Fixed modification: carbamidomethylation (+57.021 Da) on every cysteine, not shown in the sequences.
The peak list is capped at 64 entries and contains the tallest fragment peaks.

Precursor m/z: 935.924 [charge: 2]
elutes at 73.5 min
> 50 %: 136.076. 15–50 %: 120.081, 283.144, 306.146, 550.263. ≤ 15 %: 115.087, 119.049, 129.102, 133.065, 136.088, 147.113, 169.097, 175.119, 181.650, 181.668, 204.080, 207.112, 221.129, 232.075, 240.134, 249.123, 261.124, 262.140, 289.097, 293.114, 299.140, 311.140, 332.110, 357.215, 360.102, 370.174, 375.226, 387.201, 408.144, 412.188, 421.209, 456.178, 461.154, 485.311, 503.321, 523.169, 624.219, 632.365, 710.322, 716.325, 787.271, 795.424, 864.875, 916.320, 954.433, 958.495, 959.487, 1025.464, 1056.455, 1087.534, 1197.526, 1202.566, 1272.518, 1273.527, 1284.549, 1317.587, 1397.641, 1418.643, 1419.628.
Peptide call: AAYFTDDEYYEKLDK (confidence 99%)
Modified residues: none | Molecular formula: C86H119N17O30 | Calculated monoisotopic mass: 1869.8309 Da | Explained intensity: 65% | Organism: Mycobacterium tuberculosis | Residues whose order the peaks leave open: A1-Y3
Fragment matches: 115.087 = a2, 120.081 = immonium F, 129.102 = y1-H2O, 136.076 = immonium Y, 147.113 = y1, 221.129 = internal FT-CO, 249.123 = internal FT, 262.140 = y2, 283.144 = internal YF-CO, 293.114 = internal EY, 306.146 = b3, 311.140 = internal YF, 332.110 = internal TDD, 357.215 = y3-H2O, 360.102 = internal DDE, 375.226 = y3, 408.144 = internal DEY, 412.188 = internal YFT, 421.209 = internal YEK, 456.178 = internal EYY, 461.154 = internal TDDE, 485.311 = y4-H2O, 503.321 = y4, 523.169 = internal DDEY, 632.365 = y5, 795.424 = y6, 958.495 = y7, 1087.534 = y8, 1202.566 = y9, 1317.587 = y10, 1418.643 = y11

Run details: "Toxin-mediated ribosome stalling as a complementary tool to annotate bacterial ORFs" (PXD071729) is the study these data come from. Material from Mycobacterium tuberculosis H37Rv was analysed. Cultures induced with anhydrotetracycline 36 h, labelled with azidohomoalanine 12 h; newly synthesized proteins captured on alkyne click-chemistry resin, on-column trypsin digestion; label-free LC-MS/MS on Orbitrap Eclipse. The protease here was trypsin. Source instrument: Orbitrap Eclipse.